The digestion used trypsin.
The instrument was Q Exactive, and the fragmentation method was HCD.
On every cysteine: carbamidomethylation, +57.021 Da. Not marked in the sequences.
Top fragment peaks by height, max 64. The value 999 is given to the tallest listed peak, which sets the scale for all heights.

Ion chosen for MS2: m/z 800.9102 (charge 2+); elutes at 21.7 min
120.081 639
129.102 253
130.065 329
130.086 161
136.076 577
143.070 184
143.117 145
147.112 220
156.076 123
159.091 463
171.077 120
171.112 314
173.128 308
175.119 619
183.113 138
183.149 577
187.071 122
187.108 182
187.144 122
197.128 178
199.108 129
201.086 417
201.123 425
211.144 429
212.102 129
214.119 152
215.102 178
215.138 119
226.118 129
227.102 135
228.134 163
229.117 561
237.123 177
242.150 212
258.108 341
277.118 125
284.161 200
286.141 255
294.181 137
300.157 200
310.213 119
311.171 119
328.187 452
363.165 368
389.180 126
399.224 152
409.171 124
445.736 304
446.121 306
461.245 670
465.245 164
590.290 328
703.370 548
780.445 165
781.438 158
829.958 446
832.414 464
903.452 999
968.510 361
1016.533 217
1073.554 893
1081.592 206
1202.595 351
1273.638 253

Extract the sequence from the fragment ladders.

The neutral mass of the precursor (m/z 800.9102, 2+) is 1599.806 Da.

y fragments, read from the C-terminus, starting with one water and one proton (19.018):
y1 175.119: +156.101 = R
y? 461.245: +286.126 = a gap (residues unknown)
y? 590.290: +129.045 = E
y? 703.370: +113.080 = L/I
y? 832.414: +129.044 = E
y? 903.452: +71.038 = A
y? 1016.533: +113.081 = L/I
y? 1073.554: +57.021 = G
y? 1202.595: +129.041 = E
y? 1273.638: +71.043 = A
From the last y ion to the intact peptide (MH+): 327.18 = a gap (residues unknown)

In the b series, reading runs from the N-terminus and begins at a proton (1.007):
b2 229.117: +228.110 = tentatively D + L/I, or E + V, or M + P, order unknown
b3 328.187: +99.070 = V
b4 399.224: +71.037 = A

These steps get as far as [228.110]VAEGLAELE[286.126]R, leaving the gaps open. L is written for L/I.

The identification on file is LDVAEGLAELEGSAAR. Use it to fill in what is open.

- LD: calculated 228.111, observed 228.110
- GSAA: calculated 286.128, observed 286.126
Its calculated mass is 1599.810 Da, and the precursor gives 1599.806.

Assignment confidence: 99%
Fragment annotation: y1 175.119, y5 461.245, y6 590.290, y7 703.370, y8 832.414, y9 903.452, y10 1016.533, y11 1073.554, y12 1202.595, y13 1273.638, b2 229.117, b3 328.187, b4 399.224, a2 201.123, int(GLA) 242.150, int(AEG) 258.108, int(DVA) 286.141, int(VAE) 300.157